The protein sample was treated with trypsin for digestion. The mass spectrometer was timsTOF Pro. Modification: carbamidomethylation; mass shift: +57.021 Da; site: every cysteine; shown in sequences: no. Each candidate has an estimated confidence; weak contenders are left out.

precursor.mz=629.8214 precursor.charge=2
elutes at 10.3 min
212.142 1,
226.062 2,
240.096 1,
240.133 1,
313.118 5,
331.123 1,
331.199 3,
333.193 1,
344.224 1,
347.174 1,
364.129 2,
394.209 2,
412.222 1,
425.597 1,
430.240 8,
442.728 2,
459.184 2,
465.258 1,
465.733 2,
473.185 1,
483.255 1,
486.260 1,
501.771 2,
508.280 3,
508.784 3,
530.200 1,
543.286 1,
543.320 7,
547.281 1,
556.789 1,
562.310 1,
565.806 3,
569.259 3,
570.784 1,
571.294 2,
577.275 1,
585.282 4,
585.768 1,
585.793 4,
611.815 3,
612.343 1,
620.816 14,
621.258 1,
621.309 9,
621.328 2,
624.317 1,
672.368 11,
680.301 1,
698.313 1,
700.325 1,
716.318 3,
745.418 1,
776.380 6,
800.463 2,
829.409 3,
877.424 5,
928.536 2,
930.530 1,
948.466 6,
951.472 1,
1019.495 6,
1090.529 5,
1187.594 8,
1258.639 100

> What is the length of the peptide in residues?
It contains 14 residues.

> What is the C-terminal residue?
Lysine, K.

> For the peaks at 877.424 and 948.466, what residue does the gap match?
That is a gap of 71.042, so it matches alanine (A) (residue mass 71.037).

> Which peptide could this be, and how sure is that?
{"APAAATASASEPSK": "firm"}

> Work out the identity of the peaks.
331.20 = y3; 547.28 = y5; 776.38 = y8; 877.42 = y9; 948.47 = y10; 1019.50 = y11; 1090.53 = y12; 1187.59 = y13; 240.13 = b3; 483.26 = b6; 465.73 = y10-H2O++; 585.28 = y13-H2O++; 585.79 = y13-NH3++; 212.14 = a3; 620.82 = prec-H2O++; 621.31 = prec-NH3++; 412.22 = internal PAAAT